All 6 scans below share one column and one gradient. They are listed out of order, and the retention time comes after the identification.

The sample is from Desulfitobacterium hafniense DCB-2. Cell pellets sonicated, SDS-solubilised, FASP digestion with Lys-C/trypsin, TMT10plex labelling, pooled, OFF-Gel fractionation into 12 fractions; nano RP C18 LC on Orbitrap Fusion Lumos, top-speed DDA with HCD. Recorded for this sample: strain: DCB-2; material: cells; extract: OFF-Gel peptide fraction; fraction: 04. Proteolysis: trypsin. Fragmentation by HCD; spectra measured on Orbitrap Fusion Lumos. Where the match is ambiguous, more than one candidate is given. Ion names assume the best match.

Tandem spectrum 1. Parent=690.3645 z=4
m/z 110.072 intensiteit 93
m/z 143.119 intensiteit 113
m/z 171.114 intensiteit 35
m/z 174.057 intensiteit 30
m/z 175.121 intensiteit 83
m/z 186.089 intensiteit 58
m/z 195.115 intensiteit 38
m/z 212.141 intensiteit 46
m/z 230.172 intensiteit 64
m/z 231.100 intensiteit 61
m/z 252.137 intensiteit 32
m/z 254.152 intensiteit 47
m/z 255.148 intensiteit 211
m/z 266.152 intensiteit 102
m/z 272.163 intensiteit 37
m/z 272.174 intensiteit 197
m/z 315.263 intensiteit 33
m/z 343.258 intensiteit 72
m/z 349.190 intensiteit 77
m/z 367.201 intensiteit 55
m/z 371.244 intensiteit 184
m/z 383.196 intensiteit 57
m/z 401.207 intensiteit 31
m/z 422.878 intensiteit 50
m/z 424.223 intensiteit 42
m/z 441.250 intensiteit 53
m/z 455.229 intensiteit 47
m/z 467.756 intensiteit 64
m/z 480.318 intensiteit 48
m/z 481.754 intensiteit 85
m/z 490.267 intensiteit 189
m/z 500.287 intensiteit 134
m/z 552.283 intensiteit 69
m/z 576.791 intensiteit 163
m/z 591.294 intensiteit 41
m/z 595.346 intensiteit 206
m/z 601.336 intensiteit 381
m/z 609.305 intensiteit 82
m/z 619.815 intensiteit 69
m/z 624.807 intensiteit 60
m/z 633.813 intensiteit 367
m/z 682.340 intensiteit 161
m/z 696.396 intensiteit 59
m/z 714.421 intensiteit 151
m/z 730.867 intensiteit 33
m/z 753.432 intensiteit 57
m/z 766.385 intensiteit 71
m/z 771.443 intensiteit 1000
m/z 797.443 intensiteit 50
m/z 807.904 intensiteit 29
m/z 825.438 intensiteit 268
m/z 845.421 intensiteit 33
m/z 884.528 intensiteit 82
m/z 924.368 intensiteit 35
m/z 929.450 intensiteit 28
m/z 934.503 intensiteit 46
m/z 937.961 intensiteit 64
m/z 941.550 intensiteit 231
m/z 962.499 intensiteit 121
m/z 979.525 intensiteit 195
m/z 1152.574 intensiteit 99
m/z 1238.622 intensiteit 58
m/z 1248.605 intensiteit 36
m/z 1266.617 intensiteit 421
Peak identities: 110.072 = Imm-H; 143.119 = GI-CO internal; 171.114 = GI internal; 175.121 = y1; 186.089 = GQ internal; 195.115 = PP internal; 230.172 = tag ion; 231.100 = TE internal; 254.152 = GLT-H2O internal; 255.148 = y2-NH3; 266.152 = PPA internal; 272.163 = GLT internal; 272.174 = y2; 315.263 = a1; 343.258 = b1; 367.201 = PPAT internal; 371.244 = y3; 401.207 = GLTE internal; 422.878 = b8^3; 424.223 = PPATG internal; 455.229 = b9^3; 480.318 = b2; 481.754 = b6^2; 500.287 = y4; 552.283 = PPATGQ internal; 576.791 = b7^2; 595.346 = b3; 601.336 = y5; 624.807 = b8-H2O^2; 633.813 = b8^2; 682.340 = b9^2; 696.396 = b4; 714.421 = y6; 730.867 = b10^2; 753.432 = y7-H2O; 766.385 = b11^2; 771.443 = y7; 797.443 = a5; 807.904 = b12-H2O^2; 825.438 = b5; 845.421 = b13^2; 884.528 = y8; 929.450 = b15-NH3^2; 934.503 = a6; 937.961 = b15^2; 941.550 = y9; 962.499 = b6; 1152.574 = b7; 1238.622 = a8; 1248.605 = b8-H2O; 1266.617 = b8
Top hit: [TMT6plex]-IHDTEHW[Trp->Kynurenin]NPPATGQGIGLTEVPR
Reliability: fairly confident, 90%
Recorded at 80.2 min

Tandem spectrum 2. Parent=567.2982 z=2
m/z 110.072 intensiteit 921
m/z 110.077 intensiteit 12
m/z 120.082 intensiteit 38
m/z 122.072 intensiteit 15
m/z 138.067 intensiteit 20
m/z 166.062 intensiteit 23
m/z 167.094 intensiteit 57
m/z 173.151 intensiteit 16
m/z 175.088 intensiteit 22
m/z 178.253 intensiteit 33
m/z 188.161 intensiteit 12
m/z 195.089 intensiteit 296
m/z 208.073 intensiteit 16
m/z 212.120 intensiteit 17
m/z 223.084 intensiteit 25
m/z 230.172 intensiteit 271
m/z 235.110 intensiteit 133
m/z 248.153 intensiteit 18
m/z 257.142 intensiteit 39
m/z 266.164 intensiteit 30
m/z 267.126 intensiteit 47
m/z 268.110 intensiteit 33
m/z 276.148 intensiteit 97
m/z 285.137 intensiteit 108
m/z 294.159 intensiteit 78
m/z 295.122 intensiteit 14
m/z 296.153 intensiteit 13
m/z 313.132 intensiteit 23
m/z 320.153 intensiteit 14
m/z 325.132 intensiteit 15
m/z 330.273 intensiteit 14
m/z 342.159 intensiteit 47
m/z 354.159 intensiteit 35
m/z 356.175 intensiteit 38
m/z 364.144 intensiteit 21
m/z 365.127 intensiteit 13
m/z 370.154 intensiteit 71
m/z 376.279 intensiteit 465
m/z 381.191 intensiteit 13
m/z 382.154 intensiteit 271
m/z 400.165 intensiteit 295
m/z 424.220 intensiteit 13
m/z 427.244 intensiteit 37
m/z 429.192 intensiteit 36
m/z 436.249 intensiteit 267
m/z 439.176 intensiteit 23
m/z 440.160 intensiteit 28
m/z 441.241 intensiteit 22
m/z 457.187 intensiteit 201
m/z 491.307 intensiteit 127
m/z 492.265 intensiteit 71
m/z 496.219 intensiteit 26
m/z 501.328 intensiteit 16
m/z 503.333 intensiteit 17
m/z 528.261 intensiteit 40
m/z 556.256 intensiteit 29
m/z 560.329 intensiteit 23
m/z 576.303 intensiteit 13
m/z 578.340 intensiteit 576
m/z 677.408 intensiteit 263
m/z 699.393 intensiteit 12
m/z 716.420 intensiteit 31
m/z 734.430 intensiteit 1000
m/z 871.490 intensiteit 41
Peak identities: 110.072 = Imm-H; 120.082 = Imm-F; 167.094 = HG-CO internal; 195.089 = HG internal; 230.172 = tag ion; 235.110 = a2; 257.142 = FH-CO internal; 285.137 = FH internal; 294.159 = HGV internal; 342.159 = FHG internal; 376.279 = y1; 381.191 = HGVS internal; 382.154 = b3-H2O; 400.165 = b3; 427.244 = y6-H2O^2; 429.192 = a4; 436.249 = y6^2; 439.176 = b4-H2O; 457.187 = b4; 491.307 = y2; 528.261 = a5; 556.256 = b5; 560.329 = y3-H2O; 578.340 = y3; 677.408 = y4; 716.420 = y5-H2O; 734.430 = y5; 871.490 = y6
Top hit: DFHGVSDK[TMT6plex]
Reliability: confident, 99%
Recorded at 53.5 min

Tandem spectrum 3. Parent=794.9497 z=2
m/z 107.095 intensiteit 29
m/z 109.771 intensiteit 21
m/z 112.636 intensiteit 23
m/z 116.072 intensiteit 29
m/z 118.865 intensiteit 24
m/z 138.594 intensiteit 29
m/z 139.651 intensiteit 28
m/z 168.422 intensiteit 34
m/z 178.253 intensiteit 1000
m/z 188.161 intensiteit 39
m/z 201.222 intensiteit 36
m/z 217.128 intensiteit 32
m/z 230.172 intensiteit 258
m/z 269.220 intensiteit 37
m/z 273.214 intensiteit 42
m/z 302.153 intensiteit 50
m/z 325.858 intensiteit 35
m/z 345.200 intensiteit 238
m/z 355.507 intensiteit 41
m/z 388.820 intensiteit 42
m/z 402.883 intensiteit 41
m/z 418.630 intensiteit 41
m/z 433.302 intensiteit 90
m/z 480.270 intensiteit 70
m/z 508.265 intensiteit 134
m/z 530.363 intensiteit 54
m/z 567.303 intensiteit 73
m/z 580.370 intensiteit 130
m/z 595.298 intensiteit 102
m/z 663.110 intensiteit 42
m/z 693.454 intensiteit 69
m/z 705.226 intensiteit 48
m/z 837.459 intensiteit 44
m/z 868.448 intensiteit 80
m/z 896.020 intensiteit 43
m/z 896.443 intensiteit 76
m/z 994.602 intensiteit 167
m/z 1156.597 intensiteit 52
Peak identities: 230.172 = tag ion; 302.153 = PGF internal; 345.200 = b1; 433.302 = y2; 480.270 = a2; 508.265 = b2; 567.303 = a3; 580.370 = y3; 595.298 = b3; 693.454 = y4; 868.448 = a6; 896.443 = b6; 994.602 = y7; 1156.597 = b8
Top hit: [TMT6plex]-DYSPGFLFGK[TMT6plex]
Reliability: confident, 99%
Recorded at 104.8 min

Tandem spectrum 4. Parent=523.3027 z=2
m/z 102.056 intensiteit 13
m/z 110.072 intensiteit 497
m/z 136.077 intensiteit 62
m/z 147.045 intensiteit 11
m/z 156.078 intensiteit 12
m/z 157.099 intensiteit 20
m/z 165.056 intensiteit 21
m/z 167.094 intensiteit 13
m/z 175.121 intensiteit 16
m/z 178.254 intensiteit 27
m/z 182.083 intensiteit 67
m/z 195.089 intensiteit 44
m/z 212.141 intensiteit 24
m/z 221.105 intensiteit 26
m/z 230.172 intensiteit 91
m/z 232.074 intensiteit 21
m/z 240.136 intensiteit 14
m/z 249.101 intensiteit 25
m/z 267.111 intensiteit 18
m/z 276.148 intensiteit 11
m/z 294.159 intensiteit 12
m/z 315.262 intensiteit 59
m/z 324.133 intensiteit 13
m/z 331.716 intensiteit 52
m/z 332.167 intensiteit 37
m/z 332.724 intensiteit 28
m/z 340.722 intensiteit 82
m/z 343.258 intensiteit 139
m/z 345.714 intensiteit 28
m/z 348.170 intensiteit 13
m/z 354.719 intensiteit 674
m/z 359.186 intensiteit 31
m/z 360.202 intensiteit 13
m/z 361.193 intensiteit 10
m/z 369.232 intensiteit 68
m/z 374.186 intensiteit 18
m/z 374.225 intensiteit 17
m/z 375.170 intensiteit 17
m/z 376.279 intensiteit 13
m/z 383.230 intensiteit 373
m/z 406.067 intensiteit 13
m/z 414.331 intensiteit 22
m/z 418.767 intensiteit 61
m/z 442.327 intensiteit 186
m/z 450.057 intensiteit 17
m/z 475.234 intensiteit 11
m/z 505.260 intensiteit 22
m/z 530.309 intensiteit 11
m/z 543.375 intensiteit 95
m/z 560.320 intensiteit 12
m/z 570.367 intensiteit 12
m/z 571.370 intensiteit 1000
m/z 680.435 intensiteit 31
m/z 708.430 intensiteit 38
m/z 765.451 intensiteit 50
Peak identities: 102.056 = Imm-E; 110.072 = Imm-H; 136.077 = Imm-Y; 157.099 = GV internal; 167.094 = HG-CO internal; 182.083 = y1; 195.089 = HG internal; 230.172 = tag ion; 249.101 = EH-H2O internal; 267.111 = EH internal; 294.159 = HGV internal; 315.262 = a1; 324.133 = EHG internal; 343.258 = b1; 345.714 = b4-H2O^2; 354.719 = b4^2; 374.225 = b5-H2O^2; 383.230 = b5^2; 414.331 = a2; 442.327 = b2; 475.234 = y4; 543.375 = a3; 571.370 = b3; 680.435 = a4; 708.430 = b4; 765.451 = b5
Top hit: [TMT6plex]-IVEHGVY
Reliability: fairly confident, 95%
Recorded at 70.1 min

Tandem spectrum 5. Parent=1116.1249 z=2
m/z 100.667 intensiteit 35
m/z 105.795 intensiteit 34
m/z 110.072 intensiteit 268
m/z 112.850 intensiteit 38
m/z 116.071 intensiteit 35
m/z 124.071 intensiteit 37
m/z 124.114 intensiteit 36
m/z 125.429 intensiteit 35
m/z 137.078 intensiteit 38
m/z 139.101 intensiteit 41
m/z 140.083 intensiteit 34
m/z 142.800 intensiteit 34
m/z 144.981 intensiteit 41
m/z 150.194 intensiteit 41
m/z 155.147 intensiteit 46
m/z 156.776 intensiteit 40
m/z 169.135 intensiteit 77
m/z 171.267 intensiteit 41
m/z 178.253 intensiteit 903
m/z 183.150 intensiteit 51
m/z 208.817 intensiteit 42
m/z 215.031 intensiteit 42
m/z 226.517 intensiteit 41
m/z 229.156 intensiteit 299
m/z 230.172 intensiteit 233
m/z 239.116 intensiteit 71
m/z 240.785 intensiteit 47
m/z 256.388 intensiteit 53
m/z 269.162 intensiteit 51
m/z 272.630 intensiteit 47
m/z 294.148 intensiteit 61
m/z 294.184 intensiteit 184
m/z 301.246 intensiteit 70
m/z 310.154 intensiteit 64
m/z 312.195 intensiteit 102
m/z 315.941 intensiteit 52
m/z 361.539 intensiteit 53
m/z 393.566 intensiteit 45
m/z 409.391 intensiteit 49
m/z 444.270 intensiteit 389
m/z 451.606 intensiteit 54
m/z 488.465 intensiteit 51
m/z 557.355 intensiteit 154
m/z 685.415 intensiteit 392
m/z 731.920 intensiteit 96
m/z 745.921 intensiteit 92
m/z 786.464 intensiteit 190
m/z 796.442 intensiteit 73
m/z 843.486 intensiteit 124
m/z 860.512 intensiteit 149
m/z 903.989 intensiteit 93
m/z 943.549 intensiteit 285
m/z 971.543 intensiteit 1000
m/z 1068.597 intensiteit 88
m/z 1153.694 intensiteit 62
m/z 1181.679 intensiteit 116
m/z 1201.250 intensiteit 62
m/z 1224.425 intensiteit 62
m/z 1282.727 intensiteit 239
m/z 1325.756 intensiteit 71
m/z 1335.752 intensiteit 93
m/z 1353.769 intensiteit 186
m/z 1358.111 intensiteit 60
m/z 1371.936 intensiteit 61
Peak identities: 110.072 = Imm-H; 229.156 = y2; 230.172 = tag ion; 239.116 = HT internal; 294.184 = PVP internal; 301.246 = a1; 310.154 = TAH internal; 312.195 = PLT internal; 444.270 = b2; 557.355 = b3; 685.415 = b4; 745.921 = b12^2; 786.464 = b5; 796.442 = b13^2; 843.486 = b6; 903.989 = b15^2; 943.549 = a7; 971.543 = b7; 1068.597 = b8; 1153.694 = a9; 1181.679 = b9; 1282.727 = b10; 1335.752 = b11-H2O; 1353.769 = b11
Top hit: [TMT6plex]-VDLQTGQPLTAHTTNPVPL
Reliability: confident, 99%
Recorded at 97.3 min

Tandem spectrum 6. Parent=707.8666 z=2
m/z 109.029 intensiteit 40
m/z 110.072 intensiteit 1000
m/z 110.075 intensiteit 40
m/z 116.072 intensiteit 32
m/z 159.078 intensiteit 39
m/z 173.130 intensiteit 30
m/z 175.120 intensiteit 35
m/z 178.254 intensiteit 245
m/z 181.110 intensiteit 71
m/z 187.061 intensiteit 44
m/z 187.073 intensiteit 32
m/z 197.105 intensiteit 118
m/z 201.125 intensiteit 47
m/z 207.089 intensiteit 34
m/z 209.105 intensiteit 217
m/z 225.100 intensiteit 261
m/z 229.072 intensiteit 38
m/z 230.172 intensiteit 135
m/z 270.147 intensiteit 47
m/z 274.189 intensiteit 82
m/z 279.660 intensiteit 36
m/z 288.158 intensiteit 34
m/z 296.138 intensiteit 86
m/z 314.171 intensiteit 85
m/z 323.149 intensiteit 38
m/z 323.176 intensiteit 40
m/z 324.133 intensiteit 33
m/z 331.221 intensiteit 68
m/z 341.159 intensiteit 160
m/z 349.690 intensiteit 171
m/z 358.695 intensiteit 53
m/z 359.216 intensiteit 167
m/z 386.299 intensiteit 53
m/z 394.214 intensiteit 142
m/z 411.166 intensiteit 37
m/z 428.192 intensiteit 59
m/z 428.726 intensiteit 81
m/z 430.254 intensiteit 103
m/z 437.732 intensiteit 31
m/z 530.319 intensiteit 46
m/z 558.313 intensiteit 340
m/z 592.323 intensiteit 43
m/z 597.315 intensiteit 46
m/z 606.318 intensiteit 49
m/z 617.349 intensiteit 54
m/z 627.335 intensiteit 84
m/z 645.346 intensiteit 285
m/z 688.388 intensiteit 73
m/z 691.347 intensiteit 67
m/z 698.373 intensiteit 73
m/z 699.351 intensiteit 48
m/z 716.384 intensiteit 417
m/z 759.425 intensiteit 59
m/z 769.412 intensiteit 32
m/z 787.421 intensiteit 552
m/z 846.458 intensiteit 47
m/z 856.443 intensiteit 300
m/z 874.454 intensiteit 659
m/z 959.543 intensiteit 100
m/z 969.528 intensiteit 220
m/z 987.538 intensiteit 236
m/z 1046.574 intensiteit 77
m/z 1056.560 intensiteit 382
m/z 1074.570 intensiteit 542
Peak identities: 110.072 = Imm-H; 159.078 = SA internal; 173.130 = SL-CO internal; 181.110 = HA-CO internal; 187.073 = y2-NH3; 197.105 = SH-CO internal; 201.125 = SL internal; 207.089 = SH-H2O internal; 209.105 = HA internal; 225.100 = SH internal; 230.172 = tag ion; 270.147 = SLS-H2O internal; 288.158 = SLS internal; 296.138 = SHA internal; 323.149 = y3-H2O; 324.133 = y3-NH3; 331.221 = a1; 341.159 = y3; 359.216 = b1; 411.166 = y4-NH3; 428.192 = y4; 430.254 = b2; 530.319 = a3; 558.313 = b3; 597.315 = b10-H2O^2; 606.318 = b10^2; 617.349 = a4; 627.335 = b4-H2O; 645.346 = b4; 688.388 = a5; 698.373 = b5-H2O; 699.351 = y7; 716.384 = b5; 759.425 = a6; 769.412 = b6-H2O; 787.421 = b6; 846.458 = a7; 856.443 = b7-H2O; 874.454 = b7; 959.543 = a8; 969.528 = b8-H2O; 987.538 = b8; 1046.574 = a9; 1056.560 = b9-H2O; 1074.570 = b9
Top hit: [TMT6plex]-EAQSAASLSHAN
Reliability: confident, 99%
Recorded at 51.9 min